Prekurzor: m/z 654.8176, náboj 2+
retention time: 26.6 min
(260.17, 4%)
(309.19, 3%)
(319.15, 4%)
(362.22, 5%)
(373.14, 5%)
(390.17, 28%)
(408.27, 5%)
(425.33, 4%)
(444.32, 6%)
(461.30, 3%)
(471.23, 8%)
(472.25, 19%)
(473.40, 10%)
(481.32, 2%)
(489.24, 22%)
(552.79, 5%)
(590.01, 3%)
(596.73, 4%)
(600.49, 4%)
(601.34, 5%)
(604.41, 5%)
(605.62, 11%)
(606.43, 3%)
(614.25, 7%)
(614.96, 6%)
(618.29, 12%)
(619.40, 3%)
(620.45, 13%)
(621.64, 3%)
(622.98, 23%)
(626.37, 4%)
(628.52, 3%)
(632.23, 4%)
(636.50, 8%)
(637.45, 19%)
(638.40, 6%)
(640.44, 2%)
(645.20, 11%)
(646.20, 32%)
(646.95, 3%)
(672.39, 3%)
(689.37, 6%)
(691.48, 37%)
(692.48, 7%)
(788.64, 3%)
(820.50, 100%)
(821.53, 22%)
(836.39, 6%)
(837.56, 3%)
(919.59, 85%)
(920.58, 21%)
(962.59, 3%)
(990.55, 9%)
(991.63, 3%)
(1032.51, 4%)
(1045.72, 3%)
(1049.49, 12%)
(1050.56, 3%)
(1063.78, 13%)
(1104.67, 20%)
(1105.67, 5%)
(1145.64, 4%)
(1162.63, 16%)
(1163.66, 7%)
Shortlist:
- GM[Oxidation]NAVEAM[Oxidation]NVLK: 0.99
Matched intensity: 77%
Bonds covered: 10 of 11
Measured neutral mass: 1307.621 Da
Peak identities: 260.17: y2, 473.40: y4, 620.45: y5, 691.48: y6, 820.50: y7, 919.59: y8, 990.55: y9, 1104.67: y10, 626.37: y11^2, 319.15: b3, 390.17: b4, 489.24: b5, 618.29: b6, 689.37: b7, 836.39: b8, 1049.49: b10, 1162.63: b11, 373.14: b4-NH3, 471.23: b5-H2O, 472.25: b5-NH3, 601.34: b6-NH3, 672.39: b7-NH3, 1032.51: b10-NH3, 1145.64: b11-NH3, 362.22: a4, 461.30: a5, 646.20: precursor-H2O^2, 619.40: b6 iso1, 621.64: y5 iso1, 692.48: y6 iso1, 821.53: y7 iso1, 837.56: b8 iso1, 920.58: y8 iso1, 991.63: y9 iso1, 1050.56: b10 iso1, 1105.67: y10 iso1, 1163.66: b11 iso1

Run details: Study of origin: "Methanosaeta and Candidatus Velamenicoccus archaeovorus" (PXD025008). Metaproteomics of a methanogenic limonene-degrading enrichment culture containing Methanosaeta and the Omnitrophica (OP3) epibiont Candidatus Velamenicoccus archaeovorus, to study its predatory metabolism. Two replicate cultures were split by differential centrifugation into three cell fractions (10kS cells, 100S aggregates, 100S cells), each separated by SDS-PAGE into 10 gel slices. Recorded for this sample: run type: fraction series; organism: Methanosaeta and Candidatus Velamenicoccus archaeovorus (enrichment culture); material: cells; medium: methanogenic medium with limonene as carbon source; fraction: gel slice 10. The peptides result from digestion with trypsin. Mass spectrometer: LTQ Orbitrap Velos. Fragmentation method: CID. Fragment masses are of low resolution, good to about 0.5 m/z.